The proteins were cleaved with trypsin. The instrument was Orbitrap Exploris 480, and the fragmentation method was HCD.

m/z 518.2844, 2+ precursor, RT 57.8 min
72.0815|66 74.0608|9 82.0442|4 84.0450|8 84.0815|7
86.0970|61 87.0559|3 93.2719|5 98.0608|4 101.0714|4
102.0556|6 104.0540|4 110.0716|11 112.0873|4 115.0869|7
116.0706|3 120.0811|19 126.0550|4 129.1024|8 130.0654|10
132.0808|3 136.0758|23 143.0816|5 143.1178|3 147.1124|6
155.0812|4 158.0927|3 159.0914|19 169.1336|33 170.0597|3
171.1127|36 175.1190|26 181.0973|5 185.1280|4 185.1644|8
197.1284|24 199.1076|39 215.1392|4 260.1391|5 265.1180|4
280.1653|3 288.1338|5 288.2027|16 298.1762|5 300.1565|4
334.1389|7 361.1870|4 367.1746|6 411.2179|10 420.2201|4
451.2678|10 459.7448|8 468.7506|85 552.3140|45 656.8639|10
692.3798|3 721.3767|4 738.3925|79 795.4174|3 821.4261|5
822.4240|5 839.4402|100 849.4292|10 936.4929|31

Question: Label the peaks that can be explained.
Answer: [(72.0815, "immonium V"), (74.0608, "immonium T"), (86.0970, "immonium L/I"), (112.0873, "immonium R-17"), (136.0758, "immonium Y"), (158.0927, "y1-17"), (159.0914, "immonium W"), (169.1336, "a2"), (171.1127, "internal-PT-28"), (175.1190, "y1"), (181.0973, "internal-PT-18"), (197.1284, "b2"), (199.1076, "internal-PT"), (260.1391, "internal-TW-28"), (265.1180, "internal-TY"), (280.1653, "b3-18"), (288.1338, "internal-TW"), (288.2027, "y2"), (298.1762, "b3"), (361.1870, "y5-17^2+"), (411.2179, "y6-18^2+"), (420.2201, "y6^2+"), (451.2678, "y3"), (459.7448, "y7-18^2+"), (468.7506, "y7^2+"), (552.3140, "y4"), (738.3925, "y5"), (821.4261, "y6-18"), (839.4402, "y6"), (936.4929, "y7")]

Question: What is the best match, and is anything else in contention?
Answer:
1) VPTWTYLR (0.99)

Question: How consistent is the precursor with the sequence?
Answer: The expected m/z is 518.2847, making the error -0.6 ppm.

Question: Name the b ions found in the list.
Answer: b2 and b3.

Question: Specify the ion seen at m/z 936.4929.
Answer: The peak at m/z 936.4929 belongs to y7, i.e. the last 7 residues (PTWTYLR), charge 1+.